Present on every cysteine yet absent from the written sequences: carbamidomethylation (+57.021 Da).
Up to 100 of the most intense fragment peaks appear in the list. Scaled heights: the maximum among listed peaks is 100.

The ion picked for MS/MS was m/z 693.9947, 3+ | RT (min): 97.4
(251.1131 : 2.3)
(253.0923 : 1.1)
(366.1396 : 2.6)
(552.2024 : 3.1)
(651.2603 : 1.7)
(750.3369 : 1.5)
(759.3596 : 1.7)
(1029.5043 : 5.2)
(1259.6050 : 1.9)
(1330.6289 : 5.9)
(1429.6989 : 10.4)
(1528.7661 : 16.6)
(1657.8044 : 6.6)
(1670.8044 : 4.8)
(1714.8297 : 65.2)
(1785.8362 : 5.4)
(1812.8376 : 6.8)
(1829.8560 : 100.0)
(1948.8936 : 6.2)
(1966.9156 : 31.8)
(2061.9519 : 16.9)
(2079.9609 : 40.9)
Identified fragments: b2 at 251.1131, int(HD) at 253.0923, b3 at 366.1396, b5 at 552.2024, b7 at 750.3369, y6 at 759.3596, y8 at 1029.5043, y11 at 1330.6289, y12 at 1429.6989, y13 at 1528.7661, y14 at 1657.8044, y15 at 1714.8297, y16-NH3 at 1812.8376, y16 at 1829.8560, y17-H2O at 1948.8936, y17 at 1966.9156, precursor at 2079.9609
First choice: (ac)-AHDGEVVATENREEQTPR
Certainty: high, 99%
Elemental formula: C84H134N28O34
Explained intensity: 91%
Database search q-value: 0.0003
Protein match: K Homology domain-containing protein (LOC112288614, A0A2K1JV47)
Residues: 2-19
Precursor neutral mass: 2078.962 Da
Stretches of unproven order: A8-E10, N11-R12, E13-R18

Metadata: The sample analysed here came from Physcomitrium patens. Enzyme: trypsin. Recorded on LTQ Orbitrap Velos.